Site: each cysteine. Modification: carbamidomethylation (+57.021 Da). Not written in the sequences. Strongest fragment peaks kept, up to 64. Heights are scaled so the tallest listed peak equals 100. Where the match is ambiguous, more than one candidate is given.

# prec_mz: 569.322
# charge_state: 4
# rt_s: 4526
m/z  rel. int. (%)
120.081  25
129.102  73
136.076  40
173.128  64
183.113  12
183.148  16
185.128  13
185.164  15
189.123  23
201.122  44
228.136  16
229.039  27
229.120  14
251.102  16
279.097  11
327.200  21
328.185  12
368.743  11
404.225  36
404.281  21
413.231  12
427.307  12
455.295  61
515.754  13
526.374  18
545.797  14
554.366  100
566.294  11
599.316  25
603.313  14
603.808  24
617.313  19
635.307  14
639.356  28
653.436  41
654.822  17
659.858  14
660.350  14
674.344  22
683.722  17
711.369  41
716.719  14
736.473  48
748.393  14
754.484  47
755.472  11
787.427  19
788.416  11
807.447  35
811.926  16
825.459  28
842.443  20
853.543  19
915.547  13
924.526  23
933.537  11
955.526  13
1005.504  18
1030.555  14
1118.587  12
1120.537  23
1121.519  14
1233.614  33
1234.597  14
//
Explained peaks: y2 +IG (189.123), y6 (617.313), y7 +G (674.344), y8 +I (787.427), y10 +DK (1030.555), y12(2+) +DY (654.822), y13(2+) +L (711.369), b4 (455.295), b5 +V (554.366), b6 +V (653.436), b7 +T (754.484), b8 +V (853.543), y6-18 (599.316), b7-18 (736.473), b7-18(2+) (368.743), int. VQV (327.200), int. VLD (328.185), immonium Y (136.076)
Candidate: KVQVVVTVLDYDKIGKNDAIG - very strong, 99%
Monoisotopic mass: 2273.2631 Da
Matched intensity: 38%
Bond coverage: 11 of 20
From protein: Synaptotagmin-1 (SYT1, P21579)
Observed mass: 2273.259 Da
Residues the ladder does not order: K1-V4, D10-Y11, D12-K13, K16-A19, I20-G21

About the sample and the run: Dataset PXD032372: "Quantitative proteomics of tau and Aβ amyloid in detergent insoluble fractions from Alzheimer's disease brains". Biological source: Homo sapiens. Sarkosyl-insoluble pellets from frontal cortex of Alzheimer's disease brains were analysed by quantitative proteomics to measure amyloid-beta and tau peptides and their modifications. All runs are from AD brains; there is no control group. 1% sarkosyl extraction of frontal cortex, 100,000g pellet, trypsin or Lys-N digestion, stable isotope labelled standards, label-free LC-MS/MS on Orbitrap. Sample conditions: material: frontal cortex; clinical group: Alzheimer's disease. For digestion, Lys-N was used. Instrument: Orbitrap Eclipse, HCD.